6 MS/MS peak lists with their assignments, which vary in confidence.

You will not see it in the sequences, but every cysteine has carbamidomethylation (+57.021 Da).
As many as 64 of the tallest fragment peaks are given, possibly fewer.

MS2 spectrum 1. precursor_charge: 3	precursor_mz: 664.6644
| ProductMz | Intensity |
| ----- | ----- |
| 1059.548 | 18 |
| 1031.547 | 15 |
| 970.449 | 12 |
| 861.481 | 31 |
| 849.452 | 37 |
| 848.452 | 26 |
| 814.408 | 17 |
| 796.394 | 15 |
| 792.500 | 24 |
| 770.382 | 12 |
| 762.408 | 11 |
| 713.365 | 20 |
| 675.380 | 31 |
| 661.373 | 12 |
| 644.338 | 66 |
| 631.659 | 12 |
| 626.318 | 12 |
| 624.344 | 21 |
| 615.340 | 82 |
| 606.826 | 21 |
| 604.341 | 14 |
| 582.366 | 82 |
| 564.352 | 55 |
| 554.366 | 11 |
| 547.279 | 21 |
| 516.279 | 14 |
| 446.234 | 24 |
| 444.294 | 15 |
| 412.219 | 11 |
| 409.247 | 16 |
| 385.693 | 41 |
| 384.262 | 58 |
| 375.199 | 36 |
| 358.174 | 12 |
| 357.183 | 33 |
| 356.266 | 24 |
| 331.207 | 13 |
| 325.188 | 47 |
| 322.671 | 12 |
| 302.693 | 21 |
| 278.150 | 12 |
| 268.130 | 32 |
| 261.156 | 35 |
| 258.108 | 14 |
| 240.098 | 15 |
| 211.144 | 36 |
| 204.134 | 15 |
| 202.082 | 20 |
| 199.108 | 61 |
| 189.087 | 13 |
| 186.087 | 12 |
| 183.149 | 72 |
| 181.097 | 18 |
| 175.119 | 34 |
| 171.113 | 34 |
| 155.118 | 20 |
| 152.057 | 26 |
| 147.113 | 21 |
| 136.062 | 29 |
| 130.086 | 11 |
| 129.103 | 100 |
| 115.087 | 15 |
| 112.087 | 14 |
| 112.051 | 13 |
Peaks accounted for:
mz,ion
147.113,y1 +K
204.134,y2 +G
261.156,y3 +G
375.199,y4 +N
446.234,y5 +A
547.279,y6 +T
644.338,y7 +P
322.671,y7^2
384.262,b4
582.366,b6 +PT
792.500,b8 +PI
129.103,y1-H2O
130.086,y1-NH3
358.174,y4-NH3
626.318,y7-H2O
713.365,y8-H3PO4
357.183,y8-H3PO4^2
814.408,y9-H3PO4
211.144,b2-NH3
564.352,b6-H2O
331.207,b7-H2O^2
356.266,a4
554.366,a6
325.188,internal PIN
409.247,internal PTPI
412.219,internal PINS
Matches:
1. KVGVPTPINSSTS(+79.97)PTANGGK	strong
PTMs: phosphorylation on S13
Calculated mass: 1990.9725 Da
Protein: Protein phosphatase PP2A regulatory subunit B (rgb-1, V5IPN6)
Order not fixed by the main ion series: K1-V4, P5-T6, P7-I8, N9-S13

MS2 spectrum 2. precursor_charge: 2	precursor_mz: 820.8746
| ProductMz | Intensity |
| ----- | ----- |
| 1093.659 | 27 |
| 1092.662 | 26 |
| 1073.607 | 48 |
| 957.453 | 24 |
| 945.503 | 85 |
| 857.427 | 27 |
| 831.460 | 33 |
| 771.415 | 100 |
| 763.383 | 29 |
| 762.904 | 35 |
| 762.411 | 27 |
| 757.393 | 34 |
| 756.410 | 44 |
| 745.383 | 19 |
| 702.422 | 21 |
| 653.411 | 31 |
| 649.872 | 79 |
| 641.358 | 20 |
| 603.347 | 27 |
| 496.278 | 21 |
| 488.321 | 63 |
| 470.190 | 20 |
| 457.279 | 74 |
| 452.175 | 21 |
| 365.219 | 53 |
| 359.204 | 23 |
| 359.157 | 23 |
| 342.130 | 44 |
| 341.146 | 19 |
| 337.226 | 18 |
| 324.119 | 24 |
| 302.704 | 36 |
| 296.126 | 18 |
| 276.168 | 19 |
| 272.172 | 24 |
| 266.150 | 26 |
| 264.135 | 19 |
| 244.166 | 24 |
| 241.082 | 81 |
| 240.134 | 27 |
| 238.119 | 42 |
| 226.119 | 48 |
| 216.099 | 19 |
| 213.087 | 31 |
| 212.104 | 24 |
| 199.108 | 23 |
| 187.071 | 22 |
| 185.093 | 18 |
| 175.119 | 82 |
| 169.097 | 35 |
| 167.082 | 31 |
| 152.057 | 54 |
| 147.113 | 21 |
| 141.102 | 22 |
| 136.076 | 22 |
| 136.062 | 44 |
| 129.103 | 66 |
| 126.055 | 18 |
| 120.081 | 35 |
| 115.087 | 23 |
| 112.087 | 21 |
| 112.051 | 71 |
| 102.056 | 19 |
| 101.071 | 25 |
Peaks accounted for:
mz,ion
175.119,y1 +R
276.168,y2 +T
488.321,y4 +LV
603.347,y5 +D
702.422,y6 +V
831.460,y7 +E
945.503,y8 +N
1073.607,y9 +K
241.082,b2-H3PO4
342.130,b3-H3PO4
470.190,b4-H3PO4
101.071,imm(Q)
102.056,imm(E)
112.087,imm(R-NH3)
Matches:
1. (+42.01)-T(+79.97)DTQKNEVDLVTR	weak
2. (+42.01)-TDT(+79.97)QKNEVDLVTR	very weak
Protein: Ubiquitin-activating enzyme E1 1 (NCU04370, Q7RWR0)

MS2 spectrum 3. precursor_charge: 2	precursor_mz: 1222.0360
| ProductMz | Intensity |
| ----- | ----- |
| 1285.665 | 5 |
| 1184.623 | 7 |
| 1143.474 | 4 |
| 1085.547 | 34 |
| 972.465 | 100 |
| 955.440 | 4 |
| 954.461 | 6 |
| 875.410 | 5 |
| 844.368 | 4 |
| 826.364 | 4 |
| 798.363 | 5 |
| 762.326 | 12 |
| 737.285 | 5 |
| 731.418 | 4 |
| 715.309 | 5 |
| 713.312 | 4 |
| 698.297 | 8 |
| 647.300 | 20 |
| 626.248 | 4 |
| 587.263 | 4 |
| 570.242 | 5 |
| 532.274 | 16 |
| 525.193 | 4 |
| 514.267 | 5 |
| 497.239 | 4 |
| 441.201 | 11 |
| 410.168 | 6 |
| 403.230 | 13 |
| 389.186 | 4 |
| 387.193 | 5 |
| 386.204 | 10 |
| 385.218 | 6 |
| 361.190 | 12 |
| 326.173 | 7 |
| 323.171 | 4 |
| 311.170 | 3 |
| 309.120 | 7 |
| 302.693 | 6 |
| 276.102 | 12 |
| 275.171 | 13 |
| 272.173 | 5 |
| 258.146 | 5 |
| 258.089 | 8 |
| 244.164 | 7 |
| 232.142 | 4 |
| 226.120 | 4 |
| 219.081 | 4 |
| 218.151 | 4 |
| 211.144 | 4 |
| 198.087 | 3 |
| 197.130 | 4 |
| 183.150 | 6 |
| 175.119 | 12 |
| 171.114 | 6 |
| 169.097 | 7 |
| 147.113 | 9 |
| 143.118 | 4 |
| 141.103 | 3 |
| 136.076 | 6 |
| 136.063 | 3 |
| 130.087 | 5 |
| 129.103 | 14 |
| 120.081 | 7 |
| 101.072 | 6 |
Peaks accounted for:
mz,ion
147.113,y1 +K
218.151,y2 +A
275.171,y3 +G
403.230,y4 +Q
532.274,y5 +E
647.300,y6 +D
762.326,y7 +D
875.410,y8 +L
972.465,y9 +P
1085.547,y10 +L
1184.623,y11 +V
1285.665,y12 +T
219.081,b2 +MS
276.102,b3 +G
389.186,b4 +L
129.103,y1-H2O
130.087,y1-NH3
258.146,y3-NH3
385.218,y4-H2O
386.204,y4-NH3
514.267,y5-H2O
954.461,y9-H2O
955.440,y9-NH3
258.089,b3-H2O
715.309,b7-H3PO4
361.190,a4
143.118,internal GL-CO
171.114,internal GL
183.150,internal LP-CO
211.144,internal LP
326.173,internal PLD
441.201,internal PLDD
570.242,internal PLDDE
698.297,internal PLDDEQ
101.072,imm(Q)
Matches:
1. MSGLES(+79.97)QTDETVLPLDDEQGAK	weak
2. MSGLESQT(+79.97)DETVLPLDDEQGAK	weak
Protein: SAP domain-containing protein (NCU07731, Q7S8Q9)

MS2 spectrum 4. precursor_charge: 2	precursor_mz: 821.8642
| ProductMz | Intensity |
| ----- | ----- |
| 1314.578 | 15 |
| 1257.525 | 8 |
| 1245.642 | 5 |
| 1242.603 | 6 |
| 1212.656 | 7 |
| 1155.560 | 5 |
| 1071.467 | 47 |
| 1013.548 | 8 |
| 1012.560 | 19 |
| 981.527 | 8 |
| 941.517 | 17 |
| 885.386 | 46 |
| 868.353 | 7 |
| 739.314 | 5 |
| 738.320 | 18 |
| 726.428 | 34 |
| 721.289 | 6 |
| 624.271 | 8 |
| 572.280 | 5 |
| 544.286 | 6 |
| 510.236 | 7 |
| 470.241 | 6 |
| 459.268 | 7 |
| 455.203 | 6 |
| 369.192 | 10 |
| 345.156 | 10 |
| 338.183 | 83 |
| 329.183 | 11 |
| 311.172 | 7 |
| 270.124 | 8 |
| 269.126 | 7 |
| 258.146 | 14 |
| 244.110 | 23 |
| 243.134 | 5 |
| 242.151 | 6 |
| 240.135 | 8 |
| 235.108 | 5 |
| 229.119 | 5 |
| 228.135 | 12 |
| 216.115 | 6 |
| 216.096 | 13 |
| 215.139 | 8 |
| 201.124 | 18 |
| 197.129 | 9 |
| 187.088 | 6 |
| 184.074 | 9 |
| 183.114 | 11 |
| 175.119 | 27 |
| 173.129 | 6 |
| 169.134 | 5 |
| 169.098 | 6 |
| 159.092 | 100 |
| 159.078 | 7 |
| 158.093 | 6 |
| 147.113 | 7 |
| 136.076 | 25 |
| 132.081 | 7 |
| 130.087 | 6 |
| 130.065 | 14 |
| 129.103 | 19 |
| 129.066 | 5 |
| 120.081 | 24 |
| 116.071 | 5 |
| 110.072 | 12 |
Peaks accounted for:
mz,ion
175.119,y1 +R
338.183,y2 +Y
510.236,y4 +GD
624.271,y5 +N
738.320,y6 +N
885.386,y7 +F
1071.467,y8 +W
1314.578,y10 +GW
129.066,b2 +AG
228.135,b3 +V
329.183,b4 +T
572.280,b6 +GW
158.093,y1-NH3
721.289,y6-NH3
868.353,y7-NH3
311.172,b4-H2O
544.286,a6
159.078,internal TG
173.129,internal VT-CO
183.114,internal VT-H2O
201.124,internal VT
216.115,internal GW-CO
240.135,internal GVT-H2O
244.110,internal GW
258.146,internal GVT
345.156,internal TGW
120.081,imm(F)
136.076,imm(Y)
159.092,imm(W)
Matches:
1. AGVTGWWFNNGDYR	strong
PTMs: none
Calculated mass: 1641.7324 Da
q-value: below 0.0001
Protein: Phosphoglycerate mutase (NCU05116, Q1K5M3)
Order not fixed by the main ion series: A1-G2, G5-W6, G11-D12

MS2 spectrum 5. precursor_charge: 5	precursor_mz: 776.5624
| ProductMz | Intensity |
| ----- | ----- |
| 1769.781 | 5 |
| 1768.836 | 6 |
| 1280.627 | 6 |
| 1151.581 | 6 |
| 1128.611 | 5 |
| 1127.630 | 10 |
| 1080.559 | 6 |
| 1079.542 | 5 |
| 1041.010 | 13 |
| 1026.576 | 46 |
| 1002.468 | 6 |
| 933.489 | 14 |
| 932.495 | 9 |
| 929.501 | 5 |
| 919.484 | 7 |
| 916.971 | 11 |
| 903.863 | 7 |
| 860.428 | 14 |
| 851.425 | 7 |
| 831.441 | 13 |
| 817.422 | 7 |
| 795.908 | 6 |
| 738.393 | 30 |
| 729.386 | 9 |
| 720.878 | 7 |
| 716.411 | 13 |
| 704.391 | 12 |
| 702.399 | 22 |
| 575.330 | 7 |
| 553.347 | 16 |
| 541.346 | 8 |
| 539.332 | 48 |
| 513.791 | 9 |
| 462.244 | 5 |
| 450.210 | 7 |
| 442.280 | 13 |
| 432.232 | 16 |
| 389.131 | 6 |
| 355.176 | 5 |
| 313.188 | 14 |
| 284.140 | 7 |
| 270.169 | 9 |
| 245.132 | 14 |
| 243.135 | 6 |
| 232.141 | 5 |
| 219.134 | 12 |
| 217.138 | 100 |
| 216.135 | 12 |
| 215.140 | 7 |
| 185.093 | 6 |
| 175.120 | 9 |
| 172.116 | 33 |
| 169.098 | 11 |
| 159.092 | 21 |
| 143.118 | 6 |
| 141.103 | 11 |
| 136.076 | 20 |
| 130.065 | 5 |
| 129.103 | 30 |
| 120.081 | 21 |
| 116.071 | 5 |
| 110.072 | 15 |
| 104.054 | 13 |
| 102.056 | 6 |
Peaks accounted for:
mz,ion
175.120,y1 +R
462.244,y3 +WT
575.330,y4 +L
1026.576,y8
513.791,y8^2
1127.630,y9 +T
738.393,y12^2 +PNH
795.908,y13^2 +D
860.428,y14^2 +E
916.971,y15^2 +L
169.098,b2 +AP
355.176,b3 +W
729.386,y12-H2O^2
851.425,y14-H2O^2
141.103,a2
450.210,internal PNHT
102.056,imm(E)
104.054,imm(M)
110.072,imm(H)
136.076,imm(Y)
159.092,imm(W)
Matches:
1. APWSMDDNLVHCSYEAGILEDPNHTPPKELWTR	strong
PTMs: only the fixed ones
Calculated mass: 3877.7828 Da
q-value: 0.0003
Protein: Argininosuccinate synthase (arg-1, V5IPG7)
Order not fixed by the main ion series: A1-P2, S4-I18, P22-H24, P26-E29, W31-T32

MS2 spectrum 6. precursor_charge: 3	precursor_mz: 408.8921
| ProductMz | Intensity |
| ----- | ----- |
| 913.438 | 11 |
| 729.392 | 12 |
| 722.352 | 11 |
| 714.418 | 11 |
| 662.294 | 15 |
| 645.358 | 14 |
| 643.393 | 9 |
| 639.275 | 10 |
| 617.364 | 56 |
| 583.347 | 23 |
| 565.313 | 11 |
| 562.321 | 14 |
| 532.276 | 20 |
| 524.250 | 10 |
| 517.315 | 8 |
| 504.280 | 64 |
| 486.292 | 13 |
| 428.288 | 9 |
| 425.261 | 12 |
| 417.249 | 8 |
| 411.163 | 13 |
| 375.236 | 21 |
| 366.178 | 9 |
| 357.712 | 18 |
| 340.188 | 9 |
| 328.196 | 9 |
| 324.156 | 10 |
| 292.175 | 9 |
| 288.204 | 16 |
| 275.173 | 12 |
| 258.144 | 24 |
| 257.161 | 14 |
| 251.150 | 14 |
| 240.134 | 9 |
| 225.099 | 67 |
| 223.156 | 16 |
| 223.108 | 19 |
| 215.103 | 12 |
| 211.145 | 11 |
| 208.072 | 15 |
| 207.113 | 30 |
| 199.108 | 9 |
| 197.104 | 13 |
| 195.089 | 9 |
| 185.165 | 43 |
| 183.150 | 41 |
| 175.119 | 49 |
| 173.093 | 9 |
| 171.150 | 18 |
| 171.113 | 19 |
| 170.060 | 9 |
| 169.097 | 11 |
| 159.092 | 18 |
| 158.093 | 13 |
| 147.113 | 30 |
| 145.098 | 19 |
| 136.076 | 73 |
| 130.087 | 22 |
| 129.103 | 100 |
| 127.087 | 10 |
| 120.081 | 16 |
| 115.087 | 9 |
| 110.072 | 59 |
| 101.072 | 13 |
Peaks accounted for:
mz,ion
147.113,y1 +K
275.173,y2 +Q
913.438,y8
129.103,y1-H2O
130.087,y1-NH3
257.161,y2-H2O
258.144,y2-NH3
185.165,a2
101.072,imm(Q)
110.072,imm(H)
Matches:
1. IVVDASHIDQK	strong
PTMs: none
Calculated mass: 1223.6510 Da
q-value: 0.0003
Protein: Protein cms1 (NCU02169, Q7SEP8)
Order not fixed by the main ion series: I1-V3, D4-D9

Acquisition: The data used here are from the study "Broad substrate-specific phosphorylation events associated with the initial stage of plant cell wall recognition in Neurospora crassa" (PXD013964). The specimen is from Neurospora crassa. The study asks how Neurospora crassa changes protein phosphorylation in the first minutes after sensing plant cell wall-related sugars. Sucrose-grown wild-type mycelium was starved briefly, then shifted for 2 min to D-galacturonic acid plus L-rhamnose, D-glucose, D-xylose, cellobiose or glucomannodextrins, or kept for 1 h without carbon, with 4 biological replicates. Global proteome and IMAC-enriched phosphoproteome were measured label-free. Peptides were generated by digestion with trypsin. Mass spectrometer used: Q Exactive.